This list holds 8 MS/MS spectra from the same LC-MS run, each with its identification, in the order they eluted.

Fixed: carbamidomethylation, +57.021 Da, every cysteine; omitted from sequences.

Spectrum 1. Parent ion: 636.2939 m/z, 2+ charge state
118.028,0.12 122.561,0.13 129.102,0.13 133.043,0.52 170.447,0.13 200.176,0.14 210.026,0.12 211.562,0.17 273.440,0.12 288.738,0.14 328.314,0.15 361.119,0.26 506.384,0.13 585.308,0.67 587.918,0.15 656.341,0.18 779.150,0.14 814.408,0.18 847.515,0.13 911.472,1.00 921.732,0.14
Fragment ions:
585.308 y7
656.341 y8 +A
814.408 y10 +SA
911.472 y11 +P
361.119 b3 +EAC
133.043 Imm-C(cam)
Candidate: EACPSAAPGAGAGR (0.90)
Intensity explained: 58% | Bond coverage: 4 of 13 | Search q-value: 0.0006

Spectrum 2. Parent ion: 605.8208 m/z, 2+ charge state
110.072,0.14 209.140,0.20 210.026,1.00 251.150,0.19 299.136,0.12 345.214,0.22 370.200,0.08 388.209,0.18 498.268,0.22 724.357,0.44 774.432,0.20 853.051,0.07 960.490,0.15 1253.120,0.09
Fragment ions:
498.268 y4
724.357 y6 +PE
960.490 y8 +HV
251.150 b2 +LH
388.209 b3 +H
370.200 b3-H2O
110.072 Imm-H
Candidate: LHHVPEPPER (0.90)
Intensity explained: 42% | Bond coverage: 4 of 9 | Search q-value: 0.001

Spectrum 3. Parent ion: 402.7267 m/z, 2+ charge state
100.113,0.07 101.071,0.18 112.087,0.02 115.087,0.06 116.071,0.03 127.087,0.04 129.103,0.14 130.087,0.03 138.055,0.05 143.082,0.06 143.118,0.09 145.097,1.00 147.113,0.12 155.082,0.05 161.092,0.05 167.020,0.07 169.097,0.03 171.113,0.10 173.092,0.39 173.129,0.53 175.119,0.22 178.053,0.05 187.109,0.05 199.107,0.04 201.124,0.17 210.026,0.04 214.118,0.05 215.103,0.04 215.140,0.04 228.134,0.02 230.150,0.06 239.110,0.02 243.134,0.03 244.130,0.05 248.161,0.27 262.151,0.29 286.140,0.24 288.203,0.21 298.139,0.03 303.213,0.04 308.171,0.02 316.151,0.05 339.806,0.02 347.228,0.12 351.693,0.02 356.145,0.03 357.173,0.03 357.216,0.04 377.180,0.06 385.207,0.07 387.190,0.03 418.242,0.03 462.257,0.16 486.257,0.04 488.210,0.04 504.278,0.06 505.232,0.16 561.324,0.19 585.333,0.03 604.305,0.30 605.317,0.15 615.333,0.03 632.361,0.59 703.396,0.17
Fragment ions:
147.113 y1 +K
248.161 y2 +T
347.228 y3 +V
462.257 y4 +D
561.324 y5 +V
632.361 y6 +A
703.396 y7 +A
173.092 b2 +TA
244.130 b3 +A
129.103 y1-H2O
130.087 y1-NH3
230.150 y2-H2O
615.333 y6-NH3
308.171 y6-NH3++
155.082 b2-H2O
145.097 a2
115.087 internal AA-CO
143.082 internal AA
143.118 internal AV-CO
171.113 internal AV
173.129 internal VT-CO
187.109 internal VD-CO
201.124 internal VT
215.103 internal VD
286.140 internal AVD
298.139 internal DVT-H2O
316.151 internal DVT
385.207 internal AVDV
Candidate: TAAVDVTK (0.99)
Intensity explained: 65% | Bond coverage: 7 of 7 | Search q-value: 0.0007

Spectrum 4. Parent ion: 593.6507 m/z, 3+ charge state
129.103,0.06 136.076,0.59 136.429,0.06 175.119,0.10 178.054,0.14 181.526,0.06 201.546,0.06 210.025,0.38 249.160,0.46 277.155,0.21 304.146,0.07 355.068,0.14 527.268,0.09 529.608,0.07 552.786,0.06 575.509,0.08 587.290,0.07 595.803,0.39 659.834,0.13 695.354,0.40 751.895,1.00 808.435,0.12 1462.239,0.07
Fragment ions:
175.119 y1 +R
527.268 y4 +SQH
595.803 y10++
659.834 y11++ +Q
695.354 y12++ +A
751.895 y13++ +L
808.435 y14++ +L
277.155 b2 +YL
587.290 y10-NH3++
249.160 a2
136.076 Imm-Y
Candidate: YLLAQPPRPTDSQHR (0.99)
Intensity explained: 74% | Bond coverage: 7 of 14 | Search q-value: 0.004

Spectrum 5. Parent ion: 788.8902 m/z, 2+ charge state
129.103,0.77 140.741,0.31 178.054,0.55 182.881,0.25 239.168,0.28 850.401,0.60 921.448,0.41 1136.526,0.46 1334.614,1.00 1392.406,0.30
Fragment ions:
850.401 y7
921.448 y8 +A
1136.526 y10 +NT
1334.614 y12 +PT
Candidate: KNPTNTAGLNDFER (0.90)
Intensity explained: 50% | Bond coverage: 4 of 13 | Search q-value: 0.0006

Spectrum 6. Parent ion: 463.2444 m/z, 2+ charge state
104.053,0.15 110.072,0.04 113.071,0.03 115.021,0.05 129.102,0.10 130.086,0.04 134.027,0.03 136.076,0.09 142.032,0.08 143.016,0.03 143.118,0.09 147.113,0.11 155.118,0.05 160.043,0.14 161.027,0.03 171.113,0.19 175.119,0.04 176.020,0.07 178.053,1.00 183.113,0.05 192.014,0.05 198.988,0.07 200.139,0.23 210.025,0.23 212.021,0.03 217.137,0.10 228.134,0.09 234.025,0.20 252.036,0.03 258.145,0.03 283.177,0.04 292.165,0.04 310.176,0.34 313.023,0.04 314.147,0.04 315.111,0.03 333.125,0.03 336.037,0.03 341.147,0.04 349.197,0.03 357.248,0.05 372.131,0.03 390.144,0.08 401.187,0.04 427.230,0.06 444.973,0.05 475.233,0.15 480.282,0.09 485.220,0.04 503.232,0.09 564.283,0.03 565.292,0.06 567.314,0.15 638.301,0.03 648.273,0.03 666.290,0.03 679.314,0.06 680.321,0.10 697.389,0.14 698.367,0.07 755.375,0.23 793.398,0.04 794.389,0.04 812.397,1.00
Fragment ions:
147.113 y1 +K
310.176 y2 +Y
480.282 y4 +GI
567.314 y5 +S
755.375 y7 +GM
812.397 y8 +G
171.113 b2 +IG
228.134 b3 +G
503.232 b6 +MSG
129.102 y1-H2O
130.086 y1-NH3
292.165 y2-H2O
794.389 y8-H2O
485.220 b6-H2O
143.118 a2
200.139 a3
475.233 a6
258.145 internal SGI
333.125 internal GGMS
104.053 Imm-M
136.076 Imm-Y
Candidate: IGGMSGIYK (0.99)
Intensity explained: 49% | Bond coverage: 8 of 8 | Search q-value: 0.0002

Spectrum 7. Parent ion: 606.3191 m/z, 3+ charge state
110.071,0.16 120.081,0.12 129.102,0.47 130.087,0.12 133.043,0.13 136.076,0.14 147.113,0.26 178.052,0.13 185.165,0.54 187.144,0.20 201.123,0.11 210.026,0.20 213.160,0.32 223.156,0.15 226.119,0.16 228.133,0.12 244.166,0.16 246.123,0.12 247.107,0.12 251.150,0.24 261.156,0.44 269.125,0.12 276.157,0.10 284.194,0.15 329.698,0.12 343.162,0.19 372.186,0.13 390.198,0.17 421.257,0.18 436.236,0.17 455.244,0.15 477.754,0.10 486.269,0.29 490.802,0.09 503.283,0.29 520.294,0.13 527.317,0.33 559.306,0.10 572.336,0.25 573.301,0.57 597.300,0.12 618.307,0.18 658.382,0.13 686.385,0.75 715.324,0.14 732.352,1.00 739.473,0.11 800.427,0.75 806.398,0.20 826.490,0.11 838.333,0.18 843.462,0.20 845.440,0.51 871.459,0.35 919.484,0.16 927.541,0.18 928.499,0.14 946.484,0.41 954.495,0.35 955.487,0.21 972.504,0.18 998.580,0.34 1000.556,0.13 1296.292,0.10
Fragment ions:
147.113 y1 +K
261.156 y2 +N
390.198 y3 +E
503.283 y4 +L
618.307 y5 +D
732.352 y6 +N
845.440 y7 +L
946.484 y8 +T
486.269 b4
573.301 b5 +S
686.385 b6 +L
800.427 b7 +N
871.459 b8 +A
436.236 b8++
972.504 b9 +T
129.102 y1-H2O
130.087 y1-NH3
372.186 y3-H2O
715.324 y6-NH3
954.495 b9-H2O
955.487 b9-NH3
477.754 b9-H2O++
201.123 internal SL
228.133 internal LN
343.162 internal LND
Candidate: TRIDSLNATLNDLENK (0.99)
Intensity explained: 55% | Bond coverage: 12 of 15 | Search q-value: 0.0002

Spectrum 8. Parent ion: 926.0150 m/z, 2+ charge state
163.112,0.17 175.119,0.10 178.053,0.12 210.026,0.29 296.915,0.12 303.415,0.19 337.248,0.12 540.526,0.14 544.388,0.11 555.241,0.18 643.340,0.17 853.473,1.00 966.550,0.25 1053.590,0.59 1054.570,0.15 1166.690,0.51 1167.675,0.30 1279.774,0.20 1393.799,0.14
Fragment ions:
175.119 y1 +R
643.340 y5
853.473 y7 +PL
966.550 y8 +I
1053.590 y9 +S
1166.690 y10 +L
1279.774 y11 +I
1393.799 y12 +N
555.241 b6-NH3
Candidate: IGTGENILSIPLPIEER (0.99)
Intensity explained: 64% | Bond coverage: 8 of 16 | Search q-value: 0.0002

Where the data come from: Proteolysis was carried out with trypsin. Mass spectrometer: Q Exactive. Fragmentation method: HCD.